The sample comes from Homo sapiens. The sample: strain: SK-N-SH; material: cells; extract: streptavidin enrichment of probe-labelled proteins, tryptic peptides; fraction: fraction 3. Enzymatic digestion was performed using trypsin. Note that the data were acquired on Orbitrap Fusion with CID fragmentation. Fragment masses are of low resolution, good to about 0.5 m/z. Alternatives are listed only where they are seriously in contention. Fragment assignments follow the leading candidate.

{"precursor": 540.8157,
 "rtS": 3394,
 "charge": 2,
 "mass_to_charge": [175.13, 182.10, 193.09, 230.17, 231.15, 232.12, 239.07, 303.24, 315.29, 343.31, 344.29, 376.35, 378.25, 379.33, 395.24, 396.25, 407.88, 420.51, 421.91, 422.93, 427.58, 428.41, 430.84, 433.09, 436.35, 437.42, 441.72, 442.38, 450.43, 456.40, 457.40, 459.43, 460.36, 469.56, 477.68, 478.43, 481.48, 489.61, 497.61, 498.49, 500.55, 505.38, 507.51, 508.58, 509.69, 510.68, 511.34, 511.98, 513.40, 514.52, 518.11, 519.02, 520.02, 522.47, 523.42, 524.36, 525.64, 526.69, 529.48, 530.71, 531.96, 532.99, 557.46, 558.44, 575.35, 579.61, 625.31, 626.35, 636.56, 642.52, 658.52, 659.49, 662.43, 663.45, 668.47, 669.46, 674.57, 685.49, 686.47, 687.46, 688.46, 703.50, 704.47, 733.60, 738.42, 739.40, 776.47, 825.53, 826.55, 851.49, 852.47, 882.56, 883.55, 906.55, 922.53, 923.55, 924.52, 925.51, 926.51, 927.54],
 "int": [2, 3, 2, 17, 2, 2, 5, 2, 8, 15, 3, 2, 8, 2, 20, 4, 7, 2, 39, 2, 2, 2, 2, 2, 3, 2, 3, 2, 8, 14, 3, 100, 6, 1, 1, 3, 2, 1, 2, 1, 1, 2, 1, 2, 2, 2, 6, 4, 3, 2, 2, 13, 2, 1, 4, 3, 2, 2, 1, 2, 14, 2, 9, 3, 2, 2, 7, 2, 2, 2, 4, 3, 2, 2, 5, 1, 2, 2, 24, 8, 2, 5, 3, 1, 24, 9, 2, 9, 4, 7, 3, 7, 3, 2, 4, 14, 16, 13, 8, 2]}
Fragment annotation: 182.10 = y_1+; 239.07 = y_2+; 395.24 = y_3+; 625.31 = y_5+; 738.42 = y_6+; 343.31 = b_1+; 456.40 = b_2+; 557.46 = b_3+; 686.47 = b_4+; 421.91 = b_5++; 378.25 = y_3-NH3+; 668.47 = b_4-H2O+; 825.53 = b_5-NH3+; 882.56 = b_6-NH3+; 315.29 = a_1+; 428.41 = a_2+; 658.52 = a_4+; 531.96 = precursor-H2O++; 379.33 = y_3-NH3+ isotope; 396.25 = y_3+ isotope; 457.40 = b_2+ isotope; 558.44 = b_3+ isotope; 626.35 = y_5+ isotope; 669.46 = b_4-H2O+ isotope; 687.46 = b_4+ isotope; 739.40 = y_6+ isotope; 826.55 = b_5-NH3+ isotope; 883.55 = b_6-NH3+ isotope
Candidates:
- [TMT6plex]-ILTERGY, 99%
PTMs: a TMT 6/10/11-plex tag on the N-terminus
Elemental formula: C46[13C]4H82N11[15N]O14
Theoretical neutral mass: 1079.6178 Da
Error: -0.9 ppm
Share of listed intensity explained: 43%
Peptide ends: one end was not made by the enzyme
Order taken from the database: none